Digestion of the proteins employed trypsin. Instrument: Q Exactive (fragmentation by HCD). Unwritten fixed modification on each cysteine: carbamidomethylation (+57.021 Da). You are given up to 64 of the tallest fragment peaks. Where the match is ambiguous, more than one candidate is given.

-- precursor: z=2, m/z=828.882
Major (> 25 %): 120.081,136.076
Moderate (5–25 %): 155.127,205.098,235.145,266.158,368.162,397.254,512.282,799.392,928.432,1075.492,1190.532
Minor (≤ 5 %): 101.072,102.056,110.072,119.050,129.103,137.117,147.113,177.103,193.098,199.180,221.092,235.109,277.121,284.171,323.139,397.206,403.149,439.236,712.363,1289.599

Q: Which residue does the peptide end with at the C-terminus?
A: K, that is, lysine.

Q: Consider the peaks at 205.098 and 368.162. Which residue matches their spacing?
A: The observed gap, 163.064, agrees with the residue mass of tyrosine (Y), 163.063.

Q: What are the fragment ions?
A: 155.127 = y1 +K[+8.0142], 284.171 = y2 +E, 397.254 = y3 +L, 512.282 = y4 +D, 712.363 = y6 +AE, 799.392 = y7 +S, 928.432 = y8 +E, 1190.532 = y10 +DF, 1289.599 = y11 +V, 205.098 = b2 +FG, 368.162 = b3 +Y, 137.117 = y1-H2O, 266.158 = y2-H2O, 177.103 = a2, 193.098 = int. GY-CO, 221.092 = int. GY, 277.121 = int. FE, 403.149 = int. SAED, 102.056 = E immonium, 120.081 = F immonium, 136.076 = Y immonium

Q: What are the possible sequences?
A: FGYVDFESAEDLEK[+8.0142]
Conf.: 99%

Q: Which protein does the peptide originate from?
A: Nucleolin (NCL, P19338, Homo sapiens), residues 349 to 362.

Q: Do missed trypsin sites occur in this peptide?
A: It has none.

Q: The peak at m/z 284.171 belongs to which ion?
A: m/z: 284.171 | Ion: y2 | Description: the last 2 residues (EK), charge 1+